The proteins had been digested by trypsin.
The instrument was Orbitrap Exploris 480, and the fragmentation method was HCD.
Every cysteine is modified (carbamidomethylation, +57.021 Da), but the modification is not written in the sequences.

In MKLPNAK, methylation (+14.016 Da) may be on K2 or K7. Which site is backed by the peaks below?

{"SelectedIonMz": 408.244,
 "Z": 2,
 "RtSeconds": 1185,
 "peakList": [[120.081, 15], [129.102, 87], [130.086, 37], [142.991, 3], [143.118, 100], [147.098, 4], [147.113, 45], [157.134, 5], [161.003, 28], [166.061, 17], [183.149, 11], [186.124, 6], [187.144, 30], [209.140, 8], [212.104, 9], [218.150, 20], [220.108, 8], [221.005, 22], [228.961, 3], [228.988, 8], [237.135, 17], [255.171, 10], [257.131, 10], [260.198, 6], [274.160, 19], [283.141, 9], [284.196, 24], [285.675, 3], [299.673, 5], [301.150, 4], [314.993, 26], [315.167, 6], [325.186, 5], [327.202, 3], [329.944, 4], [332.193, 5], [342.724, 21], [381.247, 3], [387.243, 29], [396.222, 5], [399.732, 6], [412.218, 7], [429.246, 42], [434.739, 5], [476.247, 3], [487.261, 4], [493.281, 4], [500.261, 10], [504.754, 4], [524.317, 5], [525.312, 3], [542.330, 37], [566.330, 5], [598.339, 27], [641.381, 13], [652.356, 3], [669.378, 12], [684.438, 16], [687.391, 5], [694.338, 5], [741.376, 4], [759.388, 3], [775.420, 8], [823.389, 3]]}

The site of modification is K2; the peptide is MK[Methyl]LPNAK. Take y1 at 147.113, y4 at 429.246 and y5 at 542.330: this evidence fits K2 and not K7.

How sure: 90%
Annotated peaks: {"y1": 147.113, "y2": 218.150, "y3": 332.193, "y4": 429.246, "y5": 542.330, "y6": 684.438, "y6^2": 342.724, "b2": 274.160, "b3": 387.243, "b5": 598.339, "b5^2": 299.673, "b6": 669.378, "y1-H2O": 129.102, "y1-NH3": 130.086, "y3-NH3": 315.167, "y4-NH3": 412.218, "b2-NH3": 257.131, "a6": 641.381, "parent-NH3^2": 399.732, "PNA internal": 283.141, "LPN internal": 325.186, "LPNA internal": 396.222}